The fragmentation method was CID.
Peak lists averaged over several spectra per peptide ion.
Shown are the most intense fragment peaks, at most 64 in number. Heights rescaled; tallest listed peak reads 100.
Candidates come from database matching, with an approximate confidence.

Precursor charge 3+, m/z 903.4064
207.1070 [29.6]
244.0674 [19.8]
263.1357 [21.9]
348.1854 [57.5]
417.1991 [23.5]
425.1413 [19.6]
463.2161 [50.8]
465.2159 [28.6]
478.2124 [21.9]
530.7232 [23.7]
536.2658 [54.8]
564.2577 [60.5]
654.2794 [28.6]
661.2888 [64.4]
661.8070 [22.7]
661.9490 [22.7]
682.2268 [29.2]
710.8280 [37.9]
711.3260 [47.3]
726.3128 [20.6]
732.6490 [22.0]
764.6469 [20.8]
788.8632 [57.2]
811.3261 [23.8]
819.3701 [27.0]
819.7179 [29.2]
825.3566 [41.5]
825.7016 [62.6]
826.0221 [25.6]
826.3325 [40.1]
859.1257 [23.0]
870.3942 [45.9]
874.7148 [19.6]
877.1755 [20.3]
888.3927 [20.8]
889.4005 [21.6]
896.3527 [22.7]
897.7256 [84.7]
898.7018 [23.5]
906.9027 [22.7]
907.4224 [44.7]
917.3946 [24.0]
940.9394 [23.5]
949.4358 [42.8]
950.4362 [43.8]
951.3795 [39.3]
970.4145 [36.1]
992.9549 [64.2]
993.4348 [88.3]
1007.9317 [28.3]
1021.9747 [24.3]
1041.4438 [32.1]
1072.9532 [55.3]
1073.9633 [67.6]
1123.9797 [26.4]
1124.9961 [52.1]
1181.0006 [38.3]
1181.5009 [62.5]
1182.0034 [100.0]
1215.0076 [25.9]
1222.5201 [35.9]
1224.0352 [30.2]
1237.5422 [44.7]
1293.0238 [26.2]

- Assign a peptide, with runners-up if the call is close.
  SFLDTC[Carbamidomethyl]SSAYGVVPHTQENHSQPF
Est. probability: 99%

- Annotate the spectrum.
  207.11 → a2
263.14 → y2
348.19 → b3
463.22 → b4
478.21 → y4
536.27 → a5
564.26 → b5
661.29 → y11++
710.83 → y12++
711.33 → y6-H2O
788.86 → y14++
811.33 → b7
825.36 → y22+++
825.70 → y22+++ isotope
826.02 → y22+++ 2nd isotope
870.39 → y15++
897.73 → prec-NH3+++
917.39 → b17-NH3++
940.94 → y17-NH3++
949.44 → y17++
951.38 → b9-H2O
992.95 → y18++
1072.95 → y19++
1181.00 → y21++
1181.50 → y21++ isotope
1182.00 → y21++ 2nd isotope
1215.01 → b22-NH3++
1237.54 → y22++